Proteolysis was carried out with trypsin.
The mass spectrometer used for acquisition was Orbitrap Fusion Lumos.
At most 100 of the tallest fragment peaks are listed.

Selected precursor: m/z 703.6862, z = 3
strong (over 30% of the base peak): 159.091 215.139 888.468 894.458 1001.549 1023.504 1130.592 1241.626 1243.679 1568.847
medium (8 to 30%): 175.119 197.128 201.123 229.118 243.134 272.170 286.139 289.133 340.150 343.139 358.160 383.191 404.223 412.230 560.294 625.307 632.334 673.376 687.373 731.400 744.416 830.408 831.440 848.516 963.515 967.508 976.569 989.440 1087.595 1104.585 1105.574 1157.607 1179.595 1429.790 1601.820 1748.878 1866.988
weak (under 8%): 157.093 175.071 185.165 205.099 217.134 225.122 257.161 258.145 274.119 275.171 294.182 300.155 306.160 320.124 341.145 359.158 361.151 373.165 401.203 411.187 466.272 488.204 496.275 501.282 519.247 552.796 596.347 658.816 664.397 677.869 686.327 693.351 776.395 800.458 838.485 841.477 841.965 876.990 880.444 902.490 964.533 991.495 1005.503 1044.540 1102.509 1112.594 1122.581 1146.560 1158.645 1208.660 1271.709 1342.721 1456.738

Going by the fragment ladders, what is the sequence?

The neutral mass of the precursor (m/z 703.6862, 3+) is 2108.037 Da.

y ladder, starting at 19.018 for water plus a proton, read from the C-terminus:
y1 175.119: +156.101 = R
y2 272.170: +97.051 = P
y4 560.294: +288.124 = maybe C(+57.02) + K; order not shown
y5 673.376: +113.082 = L/I
y6 744.416: +71.040 = A
y7 831.440: +87.024 = S
y8 888.468: +57.028 = G
y9 1001.549: +113.081 = L/I
y10 1130.592: +129.043 = E
y11 1243.679: +113.087 = L/I
y13 1429.790: +186.111 = maybe S + V; order not shown
y15 1601.820: +172.030 = maybe D + G; order not shown
y16 1748.878: +147.058 = F
End of the y ladder to MH+: 360.17 = an unresolved gap

b series (read from the N-terminus; start 1.007, a proton):
b2 175.071: +174.064 = a mass that would fit S + S
b3 361.151: +186.080 = W

That gives (174.064 Da)WF(172.030 Da)(186.111 Da)LELGSAL(288.124 Da)PR; these steps do not settle the rest. L = Leu or Ile.

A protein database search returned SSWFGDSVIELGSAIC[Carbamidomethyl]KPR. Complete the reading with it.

174.064: SS, 174.064 by calculation
172.030: GD, 172.048 by calculation
186.111: SV, 186.100 by calculation
288.124: C[Carbamidomethyl]K, 288.126 by calculation
Total: 2108.036 Da calculated, 2108.037 Da from the precursor.

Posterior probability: 0.99
Ions assigned:
159.091  Imm-W
175.071  b2
175.119  y1
258.145  internal LGS
272.170  y2
300.155  internal ELG
320.124  internal FGD
343.139  b3-H2O
361.151  b3
501.282  y9²⁺
560.294  y4
673.376  y5
744.416  y6
831.440  y7
888.468  y8
1001.549  y9
1112.594  y10-H2O
1130.592  y10
1243.679  y11
1429.790  y13
1601.820  y15
1748.878  y16